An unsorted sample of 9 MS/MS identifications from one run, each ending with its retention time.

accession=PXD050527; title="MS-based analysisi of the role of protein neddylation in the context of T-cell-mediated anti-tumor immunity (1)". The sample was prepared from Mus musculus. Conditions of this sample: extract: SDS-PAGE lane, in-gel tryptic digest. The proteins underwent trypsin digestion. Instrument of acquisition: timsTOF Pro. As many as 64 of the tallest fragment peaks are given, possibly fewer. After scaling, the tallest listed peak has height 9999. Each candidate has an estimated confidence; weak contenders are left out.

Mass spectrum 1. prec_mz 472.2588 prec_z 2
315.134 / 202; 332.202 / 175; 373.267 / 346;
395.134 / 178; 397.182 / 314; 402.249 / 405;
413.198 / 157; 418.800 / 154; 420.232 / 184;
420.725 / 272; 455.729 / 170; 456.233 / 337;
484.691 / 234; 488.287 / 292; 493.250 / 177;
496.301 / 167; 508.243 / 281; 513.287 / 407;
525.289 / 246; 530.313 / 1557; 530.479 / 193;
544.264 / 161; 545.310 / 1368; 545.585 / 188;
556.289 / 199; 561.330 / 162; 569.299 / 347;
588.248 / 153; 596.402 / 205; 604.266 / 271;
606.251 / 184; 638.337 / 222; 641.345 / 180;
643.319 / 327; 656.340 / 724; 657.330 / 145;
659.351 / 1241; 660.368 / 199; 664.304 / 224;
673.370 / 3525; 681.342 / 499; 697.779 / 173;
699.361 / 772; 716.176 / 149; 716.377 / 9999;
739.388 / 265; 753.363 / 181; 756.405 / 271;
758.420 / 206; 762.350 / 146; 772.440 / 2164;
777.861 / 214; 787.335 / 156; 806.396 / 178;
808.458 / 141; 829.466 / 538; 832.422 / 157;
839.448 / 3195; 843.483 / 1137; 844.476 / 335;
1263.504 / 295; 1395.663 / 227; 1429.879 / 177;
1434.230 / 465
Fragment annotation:
402.249 y3 +LNR
530.313 y4 +Q
659.351 y5 +E
716.377 y6 +G
829.466 y7 +I
513.287 y4-NH3
641.345 y5-H2O
699.361 y6-NH3
397.182 b4-NH3
315.134 internal GEQ
Peptide: NIGEQLNR (firm)
Likely interfering peptide: VAVQGDVVR/2 at m/z 471.78, with y4 488.287, y5 545.310, y6 673.370, y7 772.440, y8 843.483
Eluted at 14.0 min

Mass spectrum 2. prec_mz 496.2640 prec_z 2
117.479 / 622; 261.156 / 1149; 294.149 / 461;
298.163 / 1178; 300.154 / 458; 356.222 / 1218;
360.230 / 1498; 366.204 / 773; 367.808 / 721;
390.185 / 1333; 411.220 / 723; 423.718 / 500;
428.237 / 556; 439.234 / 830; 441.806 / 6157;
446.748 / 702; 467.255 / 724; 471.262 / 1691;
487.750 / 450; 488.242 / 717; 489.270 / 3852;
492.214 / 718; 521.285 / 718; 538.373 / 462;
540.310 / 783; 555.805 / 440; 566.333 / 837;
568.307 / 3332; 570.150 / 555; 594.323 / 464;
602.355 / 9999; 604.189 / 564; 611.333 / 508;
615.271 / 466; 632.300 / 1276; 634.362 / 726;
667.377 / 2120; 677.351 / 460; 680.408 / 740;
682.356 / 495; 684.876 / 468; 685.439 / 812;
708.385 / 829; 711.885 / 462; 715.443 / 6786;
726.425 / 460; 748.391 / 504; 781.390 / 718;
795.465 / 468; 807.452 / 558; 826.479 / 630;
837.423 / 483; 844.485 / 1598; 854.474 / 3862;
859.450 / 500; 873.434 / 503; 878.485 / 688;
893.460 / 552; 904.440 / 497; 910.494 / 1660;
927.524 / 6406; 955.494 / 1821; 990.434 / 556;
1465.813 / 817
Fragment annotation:
261.156 y2 +NK
360.230 y3 +V
489.270 y4 +E
602.355 y5 +L
715.443 y6 +L
844.485 y7 +E
632.300 b5
471.262 y4-H2O
826.479 y7-H2O
487.750 precursor-NH3(2+)
356.222 internal ELL
Peptide: M[Oxidation]ELLEVNK (firm)
Eluted at 19.1 min

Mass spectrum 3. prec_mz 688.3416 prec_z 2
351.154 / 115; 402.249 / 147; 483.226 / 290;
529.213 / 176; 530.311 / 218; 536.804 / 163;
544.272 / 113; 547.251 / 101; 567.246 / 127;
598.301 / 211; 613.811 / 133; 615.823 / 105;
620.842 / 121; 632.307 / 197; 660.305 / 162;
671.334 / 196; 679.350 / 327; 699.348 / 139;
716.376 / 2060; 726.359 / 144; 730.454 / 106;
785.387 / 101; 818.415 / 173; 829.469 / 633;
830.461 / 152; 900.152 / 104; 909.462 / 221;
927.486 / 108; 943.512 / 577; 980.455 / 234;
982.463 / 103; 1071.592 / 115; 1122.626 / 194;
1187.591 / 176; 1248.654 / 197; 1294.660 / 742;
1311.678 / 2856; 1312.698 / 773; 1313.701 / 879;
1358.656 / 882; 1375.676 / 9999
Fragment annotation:
402.249 y3 +LNR
530.311 y4 +Q
716.376 y6 +GE
829.469 y7 +I
943.512 y8 +N
1071.592 y9 +K
660.305 b5
544.272 b9(2+)
699.348 y6-NH3
483.226 b4-CH4SO
529.213 b4-H2O
679.350 precursor-H2O(2+)
1375.676 precursor
Peptide: [Acetyl]-M[Oxidation]DKNIGEQLNR (firm)
Eluted at 16.9 min

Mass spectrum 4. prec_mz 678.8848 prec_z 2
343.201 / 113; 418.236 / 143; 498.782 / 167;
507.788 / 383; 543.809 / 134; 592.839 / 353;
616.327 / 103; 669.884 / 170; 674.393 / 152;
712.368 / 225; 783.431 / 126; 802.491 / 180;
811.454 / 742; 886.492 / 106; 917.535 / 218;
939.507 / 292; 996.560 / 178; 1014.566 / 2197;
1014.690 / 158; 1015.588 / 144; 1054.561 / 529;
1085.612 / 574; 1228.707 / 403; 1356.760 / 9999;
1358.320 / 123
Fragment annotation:
418.236 y4
674.393 y6 +KQ
802.491 y7 +K
1014.566 y9 +PD
507.788 y9(2+)
1085.612 y10 +A
592.839 y11(2+) +V
343.201 b4
811.454 b8
1054.561 b10 +QD
996.560 y9-H2O
498.782 y9-H2O(2+)
669.884 precursor-H2O(2+)
1356.760 precursor
712.368 internal PDKKQD
Peptide: ATVAPDKKQDVGK (firm)
Eluted at 6.2 min

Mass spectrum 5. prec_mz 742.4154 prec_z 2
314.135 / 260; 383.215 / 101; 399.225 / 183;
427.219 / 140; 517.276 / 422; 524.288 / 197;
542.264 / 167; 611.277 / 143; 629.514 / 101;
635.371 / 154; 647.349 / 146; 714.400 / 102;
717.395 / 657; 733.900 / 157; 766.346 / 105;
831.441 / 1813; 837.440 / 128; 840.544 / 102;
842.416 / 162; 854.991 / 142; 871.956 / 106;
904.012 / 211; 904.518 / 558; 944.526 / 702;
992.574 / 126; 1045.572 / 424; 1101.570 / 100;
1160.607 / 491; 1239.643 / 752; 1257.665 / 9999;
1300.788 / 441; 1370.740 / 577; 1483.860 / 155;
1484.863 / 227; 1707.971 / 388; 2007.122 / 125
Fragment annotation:
517.276 y4
717.395 y6 +SI
831.441 y7 +N
944.526 y8 +I
1045.572 y9 +T
1160.607 y10 +D
1257.665 y11 +P
1370.740 y12 +L
1239.643 y11-H2O
837.440 b8-NH3
733.900 precursor-NH3(2+)
314.135 internal PDT
Peptide: LLPDTINSINLDR (firm)
Eluted at 32.7 min

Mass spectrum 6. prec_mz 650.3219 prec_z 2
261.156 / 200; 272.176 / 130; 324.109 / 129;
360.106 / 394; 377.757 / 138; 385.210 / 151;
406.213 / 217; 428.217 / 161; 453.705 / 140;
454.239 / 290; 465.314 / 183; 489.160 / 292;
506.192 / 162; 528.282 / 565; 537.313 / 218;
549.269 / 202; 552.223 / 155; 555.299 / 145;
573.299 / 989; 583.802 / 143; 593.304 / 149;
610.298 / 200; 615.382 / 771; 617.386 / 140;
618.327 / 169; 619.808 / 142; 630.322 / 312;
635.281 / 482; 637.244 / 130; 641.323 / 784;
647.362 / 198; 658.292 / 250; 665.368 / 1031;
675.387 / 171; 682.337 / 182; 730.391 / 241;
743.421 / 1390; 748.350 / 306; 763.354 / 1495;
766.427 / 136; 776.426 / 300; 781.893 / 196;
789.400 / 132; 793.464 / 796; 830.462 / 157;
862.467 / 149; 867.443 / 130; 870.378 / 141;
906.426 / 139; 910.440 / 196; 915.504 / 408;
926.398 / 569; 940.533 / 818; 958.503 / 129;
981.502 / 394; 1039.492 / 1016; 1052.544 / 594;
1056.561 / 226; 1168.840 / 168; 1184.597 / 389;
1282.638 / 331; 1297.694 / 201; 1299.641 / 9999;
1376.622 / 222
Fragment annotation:
261.156 y2 +NK
537.313 y4 +YI
665.368 y5 +Q
793.464 y6 +K
940.533 y7 +F
528.282 y8(2+) +D
1184.597 y9 +E
360.106 b3 +DED
635.281 b5 +FK
926.398 b7 +QY
1039.492 b8 +I
776.426 y6-NH3
583.802 y9-H2O(2+)
489.160 b4-H2O
641.323 precursor-H2O(2+)
1299.641 precursor
Peptide: DEDFKQYINK (firm)
Eluted at 22.2 min

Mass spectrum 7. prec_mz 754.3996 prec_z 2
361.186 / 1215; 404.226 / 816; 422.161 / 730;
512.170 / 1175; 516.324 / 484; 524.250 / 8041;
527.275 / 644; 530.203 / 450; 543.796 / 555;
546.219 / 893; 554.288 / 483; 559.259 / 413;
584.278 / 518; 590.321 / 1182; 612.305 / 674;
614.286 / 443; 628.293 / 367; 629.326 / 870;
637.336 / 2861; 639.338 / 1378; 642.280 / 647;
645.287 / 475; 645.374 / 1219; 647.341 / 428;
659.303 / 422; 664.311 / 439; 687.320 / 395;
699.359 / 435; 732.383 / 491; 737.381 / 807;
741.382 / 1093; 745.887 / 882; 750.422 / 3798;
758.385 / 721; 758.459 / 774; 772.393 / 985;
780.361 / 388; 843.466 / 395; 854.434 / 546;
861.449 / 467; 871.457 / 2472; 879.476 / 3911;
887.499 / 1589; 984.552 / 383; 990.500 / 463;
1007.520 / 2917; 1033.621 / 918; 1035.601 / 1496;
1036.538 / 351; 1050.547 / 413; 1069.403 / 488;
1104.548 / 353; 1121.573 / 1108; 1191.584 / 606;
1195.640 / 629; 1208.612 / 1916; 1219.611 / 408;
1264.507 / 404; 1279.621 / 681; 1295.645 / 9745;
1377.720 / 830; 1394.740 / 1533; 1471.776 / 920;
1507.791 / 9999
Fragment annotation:
361.186 y3 +EGR
524.250 y4 +Y
637.336 y5 +I
750.422 y6 +L
879.476 y7 +E
1007.520 y8 +Q
1121.573 y9 +N
1208.612 y10 +S
1295.645 y11 +S
629.326 b6
758.385 b7 +E
871.457 b8 +L
984.552 b9 +I
861.449 y7-H2O
990.500 y8-NH3
1104.548 y9-NH3
1191.584 y10-NH3
612.305 b6-NH3
854.434 b8-NH3
843.466 a8
745.887 precursor-NH3(2+)
1507.791 precursor
Peptide: IVSSNQELIYEGR (firm)
Eluted at 23.2 min

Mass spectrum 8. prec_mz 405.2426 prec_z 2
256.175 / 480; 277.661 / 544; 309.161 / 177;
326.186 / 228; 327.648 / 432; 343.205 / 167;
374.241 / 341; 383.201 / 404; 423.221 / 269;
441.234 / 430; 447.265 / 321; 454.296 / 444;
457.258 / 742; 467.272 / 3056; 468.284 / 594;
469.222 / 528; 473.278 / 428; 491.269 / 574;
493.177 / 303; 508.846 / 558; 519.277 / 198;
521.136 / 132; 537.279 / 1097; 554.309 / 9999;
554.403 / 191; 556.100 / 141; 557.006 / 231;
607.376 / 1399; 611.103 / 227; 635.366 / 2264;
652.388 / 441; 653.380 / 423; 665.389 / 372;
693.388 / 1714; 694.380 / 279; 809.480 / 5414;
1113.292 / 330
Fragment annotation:
343.205 y3 +PAR
457.258 y4 +N
554.309 y5 +P
277.661 y5(2+)
256.175 b2 +VR
467.272 b4 +PN
635.366 b6 +PA
326.186 y3-NH3
537.279 y5-NH3
693.388 y6-NH3
809.480 precursor
Peptide: VRPNPAR (firm)
Eluted at 5.3 min

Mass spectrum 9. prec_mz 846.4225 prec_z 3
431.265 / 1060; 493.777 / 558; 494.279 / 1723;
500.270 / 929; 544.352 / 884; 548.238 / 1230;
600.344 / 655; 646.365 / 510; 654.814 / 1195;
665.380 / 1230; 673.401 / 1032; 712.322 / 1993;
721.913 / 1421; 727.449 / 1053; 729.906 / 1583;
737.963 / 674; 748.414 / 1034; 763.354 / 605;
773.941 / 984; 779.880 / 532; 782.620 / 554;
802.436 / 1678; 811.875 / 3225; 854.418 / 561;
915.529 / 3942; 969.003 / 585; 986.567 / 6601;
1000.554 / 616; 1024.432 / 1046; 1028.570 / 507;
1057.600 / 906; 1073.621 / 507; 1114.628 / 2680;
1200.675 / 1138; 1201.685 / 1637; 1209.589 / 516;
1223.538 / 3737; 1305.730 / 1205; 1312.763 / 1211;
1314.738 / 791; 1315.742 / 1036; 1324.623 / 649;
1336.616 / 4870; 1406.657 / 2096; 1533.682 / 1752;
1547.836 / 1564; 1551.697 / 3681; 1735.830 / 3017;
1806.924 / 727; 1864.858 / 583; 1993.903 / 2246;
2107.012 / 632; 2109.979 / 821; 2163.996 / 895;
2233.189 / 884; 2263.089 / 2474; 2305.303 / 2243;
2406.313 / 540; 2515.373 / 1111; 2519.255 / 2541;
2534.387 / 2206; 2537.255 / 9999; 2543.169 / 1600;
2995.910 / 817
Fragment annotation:
431.265 y4
544.352 y5 +L
673.401 y6 +E
802.436 y7 +E
915.529 y8 +L
986.567 y9 +A
493.777 y9(2+)
1114.628 y10 +Q
1314.738 y12 +LS
721.913 y13(2+) +Q
1024.432 b9
548.238 b10(2+) +A
1223.538 b11 +Q
1336.616 b12 +L
712.322 b13(2+) +S
1551.697 b14 +Q
811.875 b15(2+) +A
1735.830 b16 +L
1864.858 b17 +E
1993.903 b18 +E
2107.012 b19 +L
2163.996 b20 +G
2263.089 b21 +V
748.414 y14-H2O(2+)
1533.682 b14-H2O
2537.255 precursor
1315.742 y12 M+1
Peptide: VHAHSSEM[Oxidation]EAQLSQALEELGVQK (firm)
Eluted at 33.1 min